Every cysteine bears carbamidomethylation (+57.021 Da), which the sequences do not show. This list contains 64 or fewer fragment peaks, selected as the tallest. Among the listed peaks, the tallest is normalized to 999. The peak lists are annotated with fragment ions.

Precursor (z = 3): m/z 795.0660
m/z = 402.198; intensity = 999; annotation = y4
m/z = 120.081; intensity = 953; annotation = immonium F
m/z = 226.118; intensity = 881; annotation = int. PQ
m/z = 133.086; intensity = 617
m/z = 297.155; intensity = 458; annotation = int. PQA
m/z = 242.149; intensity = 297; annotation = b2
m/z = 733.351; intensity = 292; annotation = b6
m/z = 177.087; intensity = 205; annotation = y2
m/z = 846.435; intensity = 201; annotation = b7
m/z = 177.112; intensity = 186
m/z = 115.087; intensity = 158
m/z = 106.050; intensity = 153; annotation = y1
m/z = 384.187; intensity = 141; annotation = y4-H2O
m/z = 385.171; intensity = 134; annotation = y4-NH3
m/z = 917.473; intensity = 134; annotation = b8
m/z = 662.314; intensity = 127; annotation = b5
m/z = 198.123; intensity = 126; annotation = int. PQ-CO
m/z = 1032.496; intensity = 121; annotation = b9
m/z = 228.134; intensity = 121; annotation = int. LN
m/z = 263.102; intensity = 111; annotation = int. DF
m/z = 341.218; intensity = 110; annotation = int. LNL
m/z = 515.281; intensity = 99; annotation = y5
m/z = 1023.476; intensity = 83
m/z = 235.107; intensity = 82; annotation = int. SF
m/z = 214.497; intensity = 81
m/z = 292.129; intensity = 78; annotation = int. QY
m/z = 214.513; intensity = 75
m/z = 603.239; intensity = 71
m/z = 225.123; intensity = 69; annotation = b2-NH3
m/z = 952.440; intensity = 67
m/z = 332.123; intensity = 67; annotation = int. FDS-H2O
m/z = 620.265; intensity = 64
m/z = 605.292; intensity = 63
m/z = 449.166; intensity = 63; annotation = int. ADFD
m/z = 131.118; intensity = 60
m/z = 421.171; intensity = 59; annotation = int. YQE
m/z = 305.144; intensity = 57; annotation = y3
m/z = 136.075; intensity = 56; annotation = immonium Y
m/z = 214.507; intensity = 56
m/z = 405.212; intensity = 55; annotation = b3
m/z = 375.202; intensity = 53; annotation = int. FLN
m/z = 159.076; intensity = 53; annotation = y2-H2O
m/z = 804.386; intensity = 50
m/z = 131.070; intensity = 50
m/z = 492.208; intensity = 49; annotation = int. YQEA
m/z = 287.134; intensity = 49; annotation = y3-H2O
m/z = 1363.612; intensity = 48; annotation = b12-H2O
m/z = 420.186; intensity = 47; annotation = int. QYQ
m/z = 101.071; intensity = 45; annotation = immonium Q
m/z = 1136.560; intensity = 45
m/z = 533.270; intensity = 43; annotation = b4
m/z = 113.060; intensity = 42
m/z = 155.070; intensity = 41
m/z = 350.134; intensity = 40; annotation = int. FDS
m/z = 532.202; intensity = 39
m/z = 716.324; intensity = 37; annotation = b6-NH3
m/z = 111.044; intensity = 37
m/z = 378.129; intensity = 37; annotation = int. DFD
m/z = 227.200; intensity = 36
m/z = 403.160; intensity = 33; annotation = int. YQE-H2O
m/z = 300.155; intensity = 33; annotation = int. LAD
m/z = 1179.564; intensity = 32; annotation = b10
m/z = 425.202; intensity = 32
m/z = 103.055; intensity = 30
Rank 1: IQYQEALADFDSFLNLLPQAS [firm]
Modifications: none; Elemental formula: C109H163N25O35; Explained intensity: 78%; Cleavages seen: 14 of 20; Precursor neutral mass: 2382.176 Da; Residues whose order the peaks leave open: I1-Q2, D11-L16

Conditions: Sample: Synechocystis sp. PCC 6803. Protein digestion was performed with trypsin. Data were collected on Q Exactive HF. Processing: isotope clusters collapsed and converted to charge 1; other peaks left as measured.